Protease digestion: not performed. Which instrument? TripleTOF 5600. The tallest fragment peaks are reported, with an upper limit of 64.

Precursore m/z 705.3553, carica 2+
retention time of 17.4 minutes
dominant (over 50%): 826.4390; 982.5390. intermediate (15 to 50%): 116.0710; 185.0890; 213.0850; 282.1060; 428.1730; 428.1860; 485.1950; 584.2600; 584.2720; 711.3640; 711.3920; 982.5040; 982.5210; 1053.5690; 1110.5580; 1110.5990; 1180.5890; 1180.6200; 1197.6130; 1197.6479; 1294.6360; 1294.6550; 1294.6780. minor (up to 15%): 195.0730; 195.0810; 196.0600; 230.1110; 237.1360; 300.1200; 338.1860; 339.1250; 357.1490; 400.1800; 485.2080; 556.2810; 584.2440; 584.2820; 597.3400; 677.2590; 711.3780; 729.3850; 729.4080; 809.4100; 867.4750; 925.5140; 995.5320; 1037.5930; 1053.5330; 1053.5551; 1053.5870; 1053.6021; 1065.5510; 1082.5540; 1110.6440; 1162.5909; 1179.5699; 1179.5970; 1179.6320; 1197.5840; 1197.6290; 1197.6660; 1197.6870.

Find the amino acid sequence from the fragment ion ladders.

Precursor (2+) at m/z 705.3553: neutral mass 1408.696 Da.

y fragments, read from the C-terminus, starting with one water and one proton (19.018):
y1 116.0710: +97.0532 = P
y2 230.1110: +114.0400 = N
y? 729.3850: +499.2740 = a stretch that the mass alone does not identify
y? 826.4390: +97.0540 = P
y? 925.5140: +99.0750 = V
y? 982.5390: +57.0250 = G
y? 1053.5690: +71.0300 = A
y? 1110.5990: +57.0300 = G
y? 1197.6290: +87.0300 = S
y? 1294.6780: +97.0490 = P
End of the y ladder to MH+: 115.03 = D

Series: b; read from: N-terminus; start: a proton (1.007):
b2 213.0850: +212.0777 = a gap that could be D + P
b3 300.1200: +87.0350 = S
b? 428.1730: +128.0530 = a gap that could be Q, or A + G
b? 485.1950: +57.0220 = G
b? 584.2720: +99.0770 = V
b? 1180.5890: +596.3170 = a stretch that the mass alone does not identify
b? 1294.6360: +114.0470 = N
Remaining mass between the last b ion and MH+ - H2O: 97.06 = P

From these steps alone: DPSGAGVP[499.2740]NP.

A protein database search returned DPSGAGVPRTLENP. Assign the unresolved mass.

- RTLE: calculated 499.275, observed 499.2740
The whole peptide comes to 1408.695 Da, against 1408.696 measured.

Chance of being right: 99%
Marked peaks:
ion	m/z
y7	826.4390
y9	982.5390
y11	1110.5990
b13	1294.6360
b2	213.0850
a2	185.0890
y13	1294.6780
b5	428.1730
b6	485.1950
b3-H2O	282.1060
b12	1180.5890
y10	1053.5690
y1	116.0710
b7	584.2720
y12	1197.6290
y6-H2O	711.3780
b3	300.1200
y12-H2O	1179.5970
b4-H2O	339.1250
a5	400.1800
y8	925.5140
internal-PRTLE	597.3400
y6	729.3850
y2	230.1110
b12-H2O	1162.5909
b2-H2O	195.0730
y7-NH3	809.4100